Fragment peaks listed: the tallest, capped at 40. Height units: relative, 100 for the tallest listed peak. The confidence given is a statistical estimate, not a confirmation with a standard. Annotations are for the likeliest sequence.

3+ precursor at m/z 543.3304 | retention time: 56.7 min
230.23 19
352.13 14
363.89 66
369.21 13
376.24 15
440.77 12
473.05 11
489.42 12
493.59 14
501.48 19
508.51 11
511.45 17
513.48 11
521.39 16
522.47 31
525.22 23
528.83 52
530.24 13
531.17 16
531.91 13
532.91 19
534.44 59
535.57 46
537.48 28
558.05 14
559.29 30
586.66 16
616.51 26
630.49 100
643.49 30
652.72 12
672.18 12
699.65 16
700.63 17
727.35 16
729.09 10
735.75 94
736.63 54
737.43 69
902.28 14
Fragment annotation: 369.21 [y3 +PPR], 363.89 [y4^2 +K[+229.1629]], 643.49 [y9^2], 559.29 [b3 +[+229.1629]-LSE], 630.49 [b7^2], 727.35 [b9^2 +PP], 352.13 [y3-NH3], 537.48 [precursor-H2O^3]
Peptide matches: {"[+229.1629]-LSEITEK[+229.1629]PPR": "99%"}
Calculated monoisotopic mass: 1626.9711 Da
Mass error: -1.0 ppm
Share of listed intensity explained: 28%
Bond coverage: 5 of 9
Protein's organism: Homo sapiens
Precursor neutral mass: 1626.969 Da
Stretches of unproven order: S2-E3, I4-E6

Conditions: The sample was obtained from Homo sapiens. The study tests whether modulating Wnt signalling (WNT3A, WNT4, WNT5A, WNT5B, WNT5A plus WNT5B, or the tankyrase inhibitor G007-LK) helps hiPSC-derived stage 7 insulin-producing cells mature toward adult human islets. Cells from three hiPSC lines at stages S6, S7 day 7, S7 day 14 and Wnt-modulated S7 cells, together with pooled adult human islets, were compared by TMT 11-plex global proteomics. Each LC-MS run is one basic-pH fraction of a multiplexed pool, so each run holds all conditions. Protease: trypsin. The peptide ions were fragmented by CID; the mass spectrometer was Orbitrap Fusion. The fragment scans are low resolution (about ±0.5 m/z).